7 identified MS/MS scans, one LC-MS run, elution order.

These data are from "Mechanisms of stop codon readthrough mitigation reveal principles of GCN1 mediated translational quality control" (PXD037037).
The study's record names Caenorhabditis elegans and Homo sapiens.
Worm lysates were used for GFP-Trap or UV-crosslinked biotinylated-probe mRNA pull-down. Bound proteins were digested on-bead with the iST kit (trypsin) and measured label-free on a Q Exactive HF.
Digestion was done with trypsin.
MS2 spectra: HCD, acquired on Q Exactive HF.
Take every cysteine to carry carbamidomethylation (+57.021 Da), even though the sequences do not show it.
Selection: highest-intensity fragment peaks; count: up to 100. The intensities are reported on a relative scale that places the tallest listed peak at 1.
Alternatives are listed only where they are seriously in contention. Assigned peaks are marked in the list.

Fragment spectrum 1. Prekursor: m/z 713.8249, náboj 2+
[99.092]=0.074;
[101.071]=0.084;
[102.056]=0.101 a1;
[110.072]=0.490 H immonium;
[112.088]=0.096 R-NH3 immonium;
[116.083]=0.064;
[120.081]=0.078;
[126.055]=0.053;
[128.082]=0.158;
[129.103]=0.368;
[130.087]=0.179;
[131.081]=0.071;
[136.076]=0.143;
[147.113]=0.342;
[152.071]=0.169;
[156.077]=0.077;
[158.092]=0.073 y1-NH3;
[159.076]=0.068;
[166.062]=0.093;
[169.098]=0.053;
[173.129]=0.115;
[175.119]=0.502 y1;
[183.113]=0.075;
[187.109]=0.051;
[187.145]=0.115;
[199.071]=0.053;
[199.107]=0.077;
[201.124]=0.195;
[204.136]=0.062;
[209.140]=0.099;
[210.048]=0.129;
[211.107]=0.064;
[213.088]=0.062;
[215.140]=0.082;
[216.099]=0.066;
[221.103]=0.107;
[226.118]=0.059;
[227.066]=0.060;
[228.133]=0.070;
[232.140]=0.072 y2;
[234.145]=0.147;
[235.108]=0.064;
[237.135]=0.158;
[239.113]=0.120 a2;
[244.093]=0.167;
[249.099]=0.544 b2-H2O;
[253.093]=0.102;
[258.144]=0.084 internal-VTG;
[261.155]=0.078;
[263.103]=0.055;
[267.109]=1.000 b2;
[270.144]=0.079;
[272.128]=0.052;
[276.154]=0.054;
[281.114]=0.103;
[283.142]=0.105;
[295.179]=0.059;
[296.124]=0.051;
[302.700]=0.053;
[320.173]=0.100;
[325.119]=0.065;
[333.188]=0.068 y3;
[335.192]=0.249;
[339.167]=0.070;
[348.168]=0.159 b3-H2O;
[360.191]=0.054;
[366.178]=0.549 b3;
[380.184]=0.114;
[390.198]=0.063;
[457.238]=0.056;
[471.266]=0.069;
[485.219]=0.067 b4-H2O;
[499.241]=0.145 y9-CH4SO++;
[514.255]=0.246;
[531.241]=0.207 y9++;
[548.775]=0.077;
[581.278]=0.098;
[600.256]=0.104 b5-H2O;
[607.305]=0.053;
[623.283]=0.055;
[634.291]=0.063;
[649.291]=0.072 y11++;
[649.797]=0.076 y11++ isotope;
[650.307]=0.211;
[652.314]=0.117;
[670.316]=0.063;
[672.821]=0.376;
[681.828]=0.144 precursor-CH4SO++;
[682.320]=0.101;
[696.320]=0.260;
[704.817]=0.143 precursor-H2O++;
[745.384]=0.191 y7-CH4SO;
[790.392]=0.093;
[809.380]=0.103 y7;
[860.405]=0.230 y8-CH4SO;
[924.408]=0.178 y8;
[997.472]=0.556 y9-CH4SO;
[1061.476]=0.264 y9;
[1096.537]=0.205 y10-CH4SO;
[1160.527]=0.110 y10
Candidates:
#1 EHVHDTEM[Oxidation]VTGR (secure, 99%)
Error: +3.2 ppm | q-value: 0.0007 | Source protein: RNA polymerase-associated protein LEO1 (leo-1, Q17431) | Residues: 145-156

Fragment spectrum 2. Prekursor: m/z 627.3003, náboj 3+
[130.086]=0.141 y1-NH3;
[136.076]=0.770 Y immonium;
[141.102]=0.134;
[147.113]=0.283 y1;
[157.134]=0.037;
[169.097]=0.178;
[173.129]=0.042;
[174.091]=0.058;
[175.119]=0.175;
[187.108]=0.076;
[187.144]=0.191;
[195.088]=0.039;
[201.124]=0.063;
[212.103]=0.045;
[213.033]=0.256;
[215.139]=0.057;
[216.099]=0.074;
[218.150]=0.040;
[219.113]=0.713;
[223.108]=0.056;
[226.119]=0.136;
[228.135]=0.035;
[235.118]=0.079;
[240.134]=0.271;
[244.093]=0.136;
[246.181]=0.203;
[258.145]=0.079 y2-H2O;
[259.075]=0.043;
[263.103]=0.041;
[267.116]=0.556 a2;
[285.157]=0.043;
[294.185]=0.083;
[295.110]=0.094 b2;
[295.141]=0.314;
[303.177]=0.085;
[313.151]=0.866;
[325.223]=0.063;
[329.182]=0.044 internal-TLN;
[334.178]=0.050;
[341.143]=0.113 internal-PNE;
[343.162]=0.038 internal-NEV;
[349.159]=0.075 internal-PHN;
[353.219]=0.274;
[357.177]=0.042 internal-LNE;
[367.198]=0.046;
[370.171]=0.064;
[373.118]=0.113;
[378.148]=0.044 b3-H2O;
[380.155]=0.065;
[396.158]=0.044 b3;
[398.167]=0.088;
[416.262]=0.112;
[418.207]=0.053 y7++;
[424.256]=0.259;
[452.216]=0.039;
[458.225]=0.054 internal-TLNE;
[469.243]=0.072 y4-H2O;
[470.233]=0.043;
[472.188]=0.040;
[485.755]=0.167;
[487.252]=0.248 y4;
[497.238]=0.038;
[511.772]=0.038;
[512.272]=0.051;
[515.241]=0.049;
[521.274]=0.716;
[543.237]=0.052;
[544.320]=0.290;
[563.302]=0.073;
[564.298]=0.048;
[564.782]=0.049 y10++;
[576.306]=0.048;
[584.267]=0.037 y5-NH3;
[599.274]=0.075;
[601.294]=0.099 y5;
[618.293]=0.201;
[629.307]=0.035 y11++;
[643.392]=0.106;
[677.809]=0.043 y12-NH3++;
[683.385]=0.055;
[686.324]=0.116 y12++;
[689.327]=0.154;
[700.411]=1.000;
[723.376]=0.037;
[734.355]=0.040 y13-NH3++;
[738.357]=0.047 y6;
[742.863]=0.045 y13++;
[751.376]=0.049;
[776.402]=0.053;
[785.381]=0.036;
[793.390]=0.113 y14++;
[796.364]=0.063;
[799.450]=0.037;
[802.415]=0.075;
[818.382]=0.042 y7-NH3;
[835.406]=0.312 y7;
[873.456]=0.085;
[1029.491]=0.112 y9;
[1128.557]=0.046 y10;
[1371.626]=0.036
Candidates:
#1 YMTLNEVGHPHNPNEK (secure, 99%)
Error: +5.7 ppm | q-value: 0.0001 | Source protein: Decapping nuclease (eol-1, A5JYX9) | Residues: 141-156

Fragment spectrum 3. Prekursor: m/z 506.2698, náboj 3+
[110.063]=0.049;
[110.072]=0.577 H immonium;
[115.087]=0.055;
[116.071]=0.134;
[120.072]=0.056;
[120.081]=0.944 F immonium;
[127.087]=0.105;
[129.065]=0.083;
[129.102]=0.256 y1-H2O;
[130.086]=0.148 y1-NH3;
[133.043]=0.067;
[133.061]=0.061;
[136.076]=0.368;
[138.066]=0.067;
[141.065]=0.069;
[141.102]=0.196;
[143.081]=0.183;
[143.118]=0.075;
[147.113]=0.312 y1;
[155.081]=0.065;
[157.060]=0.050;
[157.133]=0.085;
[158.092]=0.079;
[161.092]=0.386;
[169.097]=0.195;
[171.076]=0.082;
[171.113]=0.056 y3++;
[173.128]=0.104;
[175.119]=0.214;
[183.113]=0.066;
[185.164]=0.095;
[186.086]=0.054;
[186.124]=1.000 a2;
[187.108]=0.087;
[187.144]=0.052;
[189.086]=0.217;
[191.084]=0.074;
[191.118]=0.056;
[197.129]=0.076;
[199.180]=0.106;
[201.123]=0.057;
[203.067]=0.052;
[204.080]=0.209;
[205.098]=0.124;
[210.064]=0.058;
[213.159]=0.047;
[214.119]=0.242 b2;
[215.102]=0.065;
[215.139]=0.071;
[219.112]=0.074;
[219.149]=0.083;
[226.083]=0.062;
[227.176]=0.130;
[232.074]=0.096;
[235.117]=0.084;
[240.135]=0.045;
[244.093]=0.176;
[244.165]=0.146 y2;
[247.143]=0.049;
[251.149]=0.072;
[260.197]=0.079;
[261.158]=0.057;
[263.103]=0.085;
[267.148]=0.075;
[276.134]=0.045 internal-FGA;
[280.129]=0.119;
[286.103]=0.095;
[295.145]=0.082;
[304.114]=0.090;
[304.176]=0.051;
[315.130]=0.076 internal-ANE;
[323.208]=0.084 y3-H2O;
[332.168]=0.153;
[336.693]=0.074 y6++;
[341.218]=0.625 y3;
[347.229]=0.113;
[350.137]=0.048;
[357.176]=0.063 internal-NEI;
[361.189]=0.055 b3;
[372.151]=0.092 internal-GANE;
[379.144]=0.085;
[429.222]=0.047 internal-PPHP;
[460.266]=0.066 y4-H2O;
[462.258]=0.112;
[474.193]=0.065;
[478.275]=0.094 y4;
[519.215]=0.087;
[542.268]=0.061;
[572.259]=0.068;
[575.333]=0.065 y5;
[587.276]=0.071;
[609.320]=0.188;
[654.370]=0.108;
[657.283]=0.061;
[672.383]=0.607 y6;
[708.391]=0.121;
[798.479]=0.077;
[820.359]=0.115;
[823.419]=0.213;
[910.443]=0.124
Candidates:
#1 NVFGANEIPPHPPK (secure, 99%)
Error: +2.7 ppm | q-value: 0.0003 | Source protein: Calcium-transporting ATPase (mca-3, O76832) | Residues: 60-73

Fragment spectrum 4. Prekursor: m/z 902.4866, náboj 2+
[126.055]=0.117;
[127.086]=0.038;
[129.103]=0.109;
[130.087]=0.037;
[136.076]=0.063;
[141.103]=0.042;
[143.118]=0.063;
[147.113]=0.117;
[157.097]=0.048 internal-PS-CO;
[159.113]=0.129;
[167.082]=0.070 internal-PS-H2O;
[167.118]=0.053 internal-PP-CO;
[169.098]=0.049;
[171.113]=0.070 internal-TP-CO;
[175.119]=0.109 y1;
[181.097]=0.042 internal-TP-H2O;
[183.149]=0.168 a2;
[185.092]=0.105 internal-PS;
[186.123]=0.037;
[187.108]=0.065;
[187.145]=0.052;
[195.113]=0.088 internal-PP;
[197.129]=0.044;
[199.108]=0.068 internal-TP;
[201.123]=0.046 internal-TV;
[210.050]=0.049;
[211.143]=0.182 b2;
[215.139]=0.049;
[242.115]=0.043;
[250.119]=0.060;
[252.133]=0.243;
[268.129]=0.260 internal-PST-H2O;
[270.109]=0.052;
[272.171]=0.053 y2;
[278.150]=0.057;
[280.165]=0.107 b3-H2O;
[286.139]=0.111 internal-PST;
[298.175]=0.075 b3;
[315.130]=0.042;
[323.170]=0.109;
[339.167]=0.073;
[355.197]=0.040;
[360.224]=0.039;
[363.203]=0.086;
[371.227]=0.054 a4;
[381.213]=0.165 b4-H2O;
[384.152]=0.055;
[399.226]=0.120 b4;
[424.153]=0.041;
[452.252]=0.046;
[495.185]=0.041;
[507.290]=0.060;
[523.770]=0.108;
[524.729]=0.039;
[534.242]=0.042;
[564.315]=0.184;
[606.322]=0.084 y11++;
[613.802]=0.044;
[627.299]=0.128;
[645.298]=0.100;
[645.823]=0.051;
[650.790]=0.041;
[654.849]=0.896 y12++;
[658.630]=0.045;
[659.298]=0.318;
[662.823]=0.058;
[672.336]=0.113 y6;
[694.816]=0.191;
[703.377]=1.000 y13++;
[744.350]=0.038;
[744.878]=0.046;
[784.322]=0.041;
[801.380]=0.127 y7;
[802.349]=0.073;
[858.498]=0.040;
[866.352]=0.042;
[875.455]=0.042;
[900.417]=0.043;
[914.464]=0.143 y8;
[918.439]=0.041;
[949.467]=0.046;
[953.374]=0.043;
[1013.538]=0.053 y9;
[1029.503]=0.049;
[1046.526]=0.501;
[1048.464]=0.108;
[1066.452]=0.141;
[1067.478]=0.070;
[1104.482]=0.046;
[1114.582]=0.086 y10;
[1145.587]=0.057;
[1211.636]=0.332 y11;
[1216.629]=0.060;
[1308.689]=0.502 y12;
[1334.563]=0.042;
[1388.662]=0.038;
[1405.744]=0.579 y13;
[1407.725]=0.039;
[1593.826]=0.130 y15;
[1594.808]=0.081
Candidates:
#1 IPSTPPPTVLEAQNSPR (secure, 99%)
Error: +3.3 ppm | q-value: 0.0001 | Source protein: Golgin subfamily A conserved domain-containing protein (golg-2, Q19989) | Residues: 857-873

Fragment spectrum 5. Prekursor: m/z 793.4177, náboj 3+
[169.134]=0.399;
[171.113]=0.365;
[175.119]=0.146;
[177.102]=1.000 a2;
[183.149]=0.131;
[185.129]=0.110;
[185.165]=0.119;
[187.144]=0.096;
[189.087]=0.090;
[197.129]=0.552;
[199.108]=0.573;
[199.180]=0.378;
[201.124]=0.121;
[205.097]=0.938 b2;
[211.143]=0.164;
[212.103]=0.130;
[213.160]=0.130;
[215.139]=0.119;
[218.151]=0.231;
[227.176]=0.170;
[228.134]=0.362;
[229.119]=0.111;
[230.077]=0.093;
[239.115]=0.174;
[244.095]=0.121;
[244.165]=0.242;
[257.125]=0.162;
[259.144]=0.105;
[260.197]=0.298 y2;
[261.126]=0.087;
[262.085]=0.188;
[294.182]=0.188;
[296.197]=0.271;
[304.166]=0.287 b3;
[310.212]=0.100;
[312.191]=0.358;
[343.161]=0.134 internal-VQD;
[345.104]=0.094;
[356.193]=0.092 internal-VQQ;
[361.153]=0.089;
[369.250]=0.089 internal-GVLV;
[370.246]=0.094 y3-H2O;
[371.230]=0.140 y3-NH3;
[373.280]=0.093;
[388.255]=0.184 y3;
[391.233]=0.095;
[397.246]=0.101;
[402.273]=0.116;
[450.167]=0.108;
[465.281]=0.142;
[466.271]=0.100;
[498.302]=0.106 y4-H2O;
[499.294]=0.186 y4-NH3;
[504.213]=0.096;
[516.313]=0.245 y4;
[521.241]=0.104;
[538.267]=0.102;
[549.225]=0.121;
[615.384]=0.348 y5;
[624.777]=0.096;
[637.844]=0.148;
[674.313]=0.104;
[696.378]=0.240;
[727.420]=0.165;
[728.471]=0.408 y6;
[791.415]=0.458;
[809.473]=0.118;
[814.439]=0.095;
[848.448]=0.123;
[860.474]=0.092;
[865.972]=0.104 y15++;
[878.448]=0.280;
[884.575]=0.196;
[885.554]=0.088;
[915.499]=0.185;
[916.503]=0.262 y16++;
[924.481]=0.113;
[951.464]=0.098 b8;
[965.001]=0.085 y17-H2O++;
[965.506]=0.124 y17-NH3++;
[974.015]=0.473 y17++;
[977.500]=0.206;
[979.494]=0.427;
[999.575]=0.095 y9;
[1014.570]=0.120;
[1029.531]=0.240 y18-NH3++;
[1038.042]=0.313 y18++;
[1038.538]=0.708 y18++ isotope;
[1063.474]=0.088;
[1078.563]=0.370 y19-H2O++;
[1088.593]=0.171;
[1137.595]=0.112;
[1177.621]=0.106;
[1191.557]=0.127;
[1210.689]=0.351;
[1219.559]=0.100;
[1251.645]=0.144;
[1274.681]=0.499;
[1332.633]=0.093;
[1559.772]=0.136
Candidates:
#1 GFVQDTFRPTETDGVLVQQLK (secure, 99%)
Error: +1.5 ppm | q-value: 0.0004 | Source protein: fatty acid amide hydrolase (faah-2, Q17447) | Residues: 153-173

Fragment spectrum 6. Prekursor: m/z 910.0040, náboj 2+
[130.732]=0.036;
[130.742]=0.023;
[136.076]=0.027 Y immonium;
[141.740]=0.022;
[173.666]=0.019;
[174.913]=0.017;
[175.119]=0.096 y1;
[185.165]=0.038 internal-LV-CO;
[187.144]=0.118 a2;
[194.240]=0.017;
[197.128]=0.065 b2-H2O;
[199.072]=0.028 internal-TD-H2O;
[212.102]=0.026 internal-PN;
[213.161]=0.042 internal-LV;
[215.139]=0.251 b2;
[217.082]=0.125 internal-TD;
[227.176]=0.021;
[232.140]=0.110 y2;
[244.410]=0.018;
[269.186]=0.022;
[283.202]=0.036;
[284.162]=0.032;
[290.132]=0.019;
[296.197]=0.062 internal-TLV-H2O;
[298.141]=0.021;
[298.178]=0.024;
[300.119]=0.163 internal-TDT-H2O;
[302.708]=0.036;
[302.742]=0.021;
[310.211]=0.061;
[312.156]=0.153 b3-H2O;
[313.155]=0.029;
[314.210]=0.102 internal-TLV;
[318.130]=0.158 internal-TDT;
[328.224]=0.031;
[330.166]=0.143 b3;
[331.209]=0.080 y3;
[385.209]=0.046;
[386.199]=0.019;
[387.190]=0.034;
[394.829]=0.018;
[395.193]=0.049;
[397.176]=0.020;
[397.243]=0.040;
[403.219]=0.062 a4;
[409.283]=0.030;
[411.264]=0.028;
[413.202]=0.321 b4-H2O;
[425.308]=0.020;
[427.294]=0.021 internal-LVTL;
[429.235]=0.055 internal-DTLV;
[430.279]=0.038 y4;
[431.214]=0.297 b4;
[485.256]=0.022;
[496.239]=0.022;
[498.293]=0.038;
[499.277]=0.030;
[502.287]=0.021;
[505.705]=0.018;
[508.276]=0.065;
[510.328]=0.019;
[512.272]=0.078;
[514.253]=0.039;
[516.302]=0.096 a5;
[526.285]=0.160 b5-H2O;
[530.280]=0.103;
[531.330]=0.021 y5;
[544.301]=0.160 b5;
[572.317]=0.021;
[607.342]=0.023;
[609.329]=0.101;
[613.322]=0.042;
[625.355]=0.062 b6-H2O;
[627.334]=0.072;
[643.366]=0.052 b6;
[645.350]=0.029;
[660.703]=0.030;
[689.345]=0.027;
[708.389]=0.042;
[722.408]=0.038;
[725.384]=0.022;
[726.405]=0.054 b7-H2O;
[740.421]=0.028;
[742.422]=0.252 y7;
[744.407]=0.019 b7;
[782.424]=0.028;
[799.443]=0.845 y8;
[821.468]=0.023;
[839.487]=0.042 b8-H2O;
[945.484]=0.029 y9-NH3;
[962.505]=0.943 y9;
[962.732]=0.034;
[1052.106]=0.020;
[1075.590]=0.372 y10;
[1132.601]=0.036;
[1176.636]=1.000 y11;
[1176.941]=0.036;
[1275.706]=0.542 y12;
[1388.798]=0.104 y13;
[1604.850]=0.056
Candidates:
#1 LTDTLVTLYGPNTVVGR (secure, 99%)
Error: +2.6 ppm | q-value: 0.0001 | Source protein: Superoxide dismutase [Cu-Zn] (sod-1, P34697) | Residues: 121-137

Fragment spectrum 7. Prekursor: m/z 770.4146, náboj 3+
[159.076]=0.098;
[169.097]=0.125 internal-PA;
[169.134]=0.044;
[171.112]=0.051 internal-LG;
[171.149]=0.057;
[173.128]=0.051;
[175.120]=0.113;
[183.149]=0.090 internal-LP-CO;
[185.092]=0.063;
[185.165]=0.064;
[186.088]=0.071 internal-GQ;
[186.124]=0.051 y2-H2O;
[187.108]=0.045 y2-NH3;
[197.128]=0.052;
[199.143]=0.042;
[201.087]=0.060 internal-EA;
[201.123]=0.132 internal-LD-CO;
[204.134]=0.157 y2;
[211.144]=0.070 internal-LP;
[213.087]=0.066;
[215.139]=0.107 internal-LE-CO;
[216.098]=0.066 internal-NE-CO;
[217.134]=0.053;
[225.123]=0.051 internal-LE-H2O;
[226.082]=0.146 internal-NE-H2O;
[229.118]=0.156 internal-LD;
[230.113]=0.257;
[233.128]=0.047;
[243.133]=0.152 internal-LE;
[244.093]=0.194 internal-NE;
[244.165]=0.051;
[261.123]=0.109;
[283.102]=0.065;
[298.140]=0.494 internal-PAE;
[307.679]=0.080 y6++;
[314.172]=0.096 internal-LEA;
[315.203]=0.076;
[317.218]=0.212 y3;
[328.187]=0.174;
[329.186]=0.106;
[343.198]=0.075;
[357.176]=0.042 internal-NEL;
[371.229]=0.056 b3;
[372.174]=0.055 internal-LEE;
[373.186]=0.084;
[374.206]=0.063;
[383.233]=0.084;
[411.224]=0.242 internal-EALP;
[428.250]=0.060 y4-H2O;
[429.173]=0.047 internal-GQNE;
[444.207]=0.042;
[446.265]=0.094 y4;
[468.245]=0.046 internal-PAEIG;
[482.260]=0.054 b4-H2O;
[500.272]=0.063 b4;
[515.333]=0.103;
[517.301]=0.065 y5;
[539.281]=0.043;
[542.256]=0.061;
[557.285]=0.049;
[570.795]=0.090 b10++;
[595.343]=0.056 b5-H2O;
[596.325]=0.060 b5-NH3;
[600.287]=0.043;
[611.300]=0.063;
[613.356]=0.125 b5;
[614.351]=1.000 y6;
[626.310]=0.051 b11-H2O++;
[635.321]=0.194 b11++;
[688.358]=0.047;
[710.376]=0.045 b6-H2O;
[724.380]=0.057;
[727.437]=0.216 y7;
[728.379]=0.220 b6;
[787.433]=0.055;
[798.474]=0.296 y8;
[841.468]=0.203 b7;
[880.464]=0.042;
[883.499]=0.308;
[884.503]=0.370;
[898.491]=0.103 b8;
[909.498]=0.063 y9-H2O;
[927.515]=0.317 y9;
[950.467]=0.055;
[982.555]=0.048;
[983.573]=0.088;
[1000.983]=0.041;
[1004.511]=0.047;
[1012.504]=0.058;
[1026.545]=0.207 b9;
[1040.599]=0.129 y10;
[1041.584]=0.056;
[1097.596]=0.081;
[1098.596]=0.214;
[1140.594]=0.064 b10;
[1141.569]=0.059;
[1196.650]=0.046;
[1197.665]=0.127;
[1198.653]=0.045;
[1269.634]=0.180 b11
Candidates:
#1 KLEELDLGQNELEALPAEIGK (secure, 99%)
Error: +2.5 ppm | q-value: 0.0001 | Source protein: Protein Scribble homolog let-413 (let-413, O61967) | Residues: 175-195